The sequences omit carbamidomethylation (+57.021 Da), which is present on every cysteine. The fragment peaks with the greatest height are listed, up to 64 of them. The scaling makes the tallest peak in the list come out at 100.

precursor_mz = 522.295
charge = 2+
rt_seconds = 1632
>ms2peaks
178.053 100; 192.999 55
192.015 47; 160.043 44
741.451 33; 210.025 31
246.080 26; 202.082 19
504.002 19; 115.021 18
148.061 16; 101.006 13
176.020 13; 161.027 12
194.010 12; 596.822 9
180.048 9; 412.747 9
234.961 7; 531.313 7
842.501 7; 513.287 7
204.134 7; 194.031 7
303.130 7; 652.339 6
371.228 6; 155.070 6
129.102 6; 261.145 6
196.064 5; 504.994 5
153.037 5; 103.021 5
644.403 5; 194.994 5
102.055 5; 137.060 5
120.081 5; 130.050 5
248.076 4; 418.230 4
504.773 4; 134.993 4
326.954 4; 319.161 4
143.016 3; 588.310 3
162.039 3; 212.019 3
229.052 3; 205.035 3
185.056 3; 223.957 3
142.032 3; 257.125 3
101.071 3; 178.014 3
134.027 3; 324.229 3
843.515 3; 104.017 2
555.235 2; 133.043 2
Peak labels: 204.13 -> y2+; 319.16 -> y3+; 418.23 -> y4+; 531.31 -> y5+; 644.40 -> y6+; 741.45 -> y7+; 371.23 -> y7++; 842.50 -> y8+; 202.08 -> b2+; 303.13 -> b3+; 129.10 -> y1-H2O+; 412.75 -> y8-H2O++; 185.06 -> b2-NH3+; 513.29 -> parent-H2O++
Putative peptide: SNTPILVDGK
Probability correct: 0.99
Mods: none; Chemical formula: C45H78N12O16; Theoretical neutral mass: 1042.5659 Da; Cleavages seen: 7 of 9; Protein: Glucose-6-phosphate isomerase (GPI, P06744); Protein positions: 107-116; Organism: Homo sapiens; Order not shown by the fragments: S1-N2, G9-K10

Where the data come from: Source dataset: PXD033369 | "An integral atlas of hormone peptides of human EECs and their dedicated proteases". Biological source: Homo sapiens. Human ileum-derived organoids with doxycycline-inducible NEUROG3 were differentiated into enteroendocrine cells to study prohormone processing. CRISPR-Cas9 knockouts of hormone-processing proteases (PCSK1, PCSK2, PCSK1/PCSK2, CPE, CPB1 and others) were compared with parental and wild-type sibling clones by peptidomics of intracellular lysates and stimulated secretomes, in technical triplicates. Sample details: genotype: CPE knockout. The protein sample was treated with trypsin for digestion. Mass spectrometer used: Orbitrap Exploris 480.